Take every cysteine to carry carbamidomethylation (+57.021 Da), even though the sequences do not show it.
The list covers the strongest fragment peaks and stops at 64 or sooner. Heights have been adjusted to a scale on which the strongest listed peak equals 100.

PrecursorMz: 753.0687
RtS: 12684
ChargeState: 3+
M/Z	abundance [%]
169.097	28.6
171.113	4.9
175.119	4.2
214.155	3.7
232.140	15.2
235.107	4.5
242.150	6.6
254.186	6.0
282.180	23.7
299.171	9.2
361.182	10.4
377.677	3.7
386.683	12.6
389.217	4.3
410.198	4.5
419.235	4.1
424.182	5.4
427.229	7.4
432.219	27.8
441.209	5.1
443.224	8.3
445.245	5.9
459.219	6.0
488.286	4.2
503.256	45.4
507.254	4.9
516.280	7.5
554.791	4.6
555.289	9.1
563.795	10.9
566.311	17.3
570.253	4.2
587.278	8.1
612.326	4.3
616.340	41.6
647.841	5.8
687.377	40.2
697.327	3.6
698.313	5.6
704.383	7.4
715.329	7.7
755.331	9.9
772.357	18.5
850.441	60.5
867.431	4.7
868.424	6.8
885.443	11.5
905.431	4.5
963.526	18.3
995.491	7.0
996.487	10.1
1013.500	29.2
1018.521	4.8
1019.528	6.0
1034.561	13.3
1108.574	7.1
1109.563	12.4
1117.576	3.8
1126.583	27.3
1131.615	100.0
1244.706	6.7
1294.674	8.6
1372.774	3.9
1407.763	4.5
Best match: QGSSVQQGLQLPAIYALAAEGR
ID confidence: very high
PTMs: none | Chemical formula: C98H161N29O32 | Precursor error: -0.9 ppm | Backbone bonds with an ion: 17 of 21 | Neutral mass: 2256.184 Da
Labelled peaks: internal PA = 169.097 | internal GL = 171.113 | y1+ = 175.119 | internal LQ-CO = 214.155 | y2+ = 232.140 | internal YA = 235.107 | internal LQ = 242.150 | internal LPA = 282.180 | internal QGL = 299.171 | y3+ = 361.182 | internal QQGL = 427.229 | y4+ = 432.219 | b5-H2O+ = 441.209 | internal SVQQ = 443.224 | internal PAIY = 445.245 | b5+ = 459.219 | y5+ = 503.256 | internal PAIYA = 516.280 | y11++ = 566.311 | b6-NH3+ = 570.253 | b6+ = 587.278 | y6+ = 616.340 | y7+ = 687.377 | b7-H2O+ = 697.327 | b7-NH3+ = 698.313 | b7+ = 715.329 | b8-NH3+ = 755.331 | b8+ = 772.357 | y8+ = 850.441 | b9-H2O+ = 867.431 | b9+ = 885.443 | y9+ = 963.526 | b10-H2O+ = 995.491 | b10+ = 1013.500 | y10+ = 1034.561 | b11-H2O+ = 1108.574 | b11-NH3+ = 1109.563 | b11+ = 1126.583 | y11+ = 1131.615 | y12+ = 1244.706 | b13+ = 1294.674 | b14+ = 1407.763

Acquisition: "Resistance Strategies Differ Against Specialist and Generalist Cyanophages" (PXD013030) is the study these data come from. Recorded for this sample: organism: Synechococcus; treatment: cyanophage infection. The proteins had been digested by trypsin. The instrument in this experiment was Q Exactive; ions were fragmented by HCD.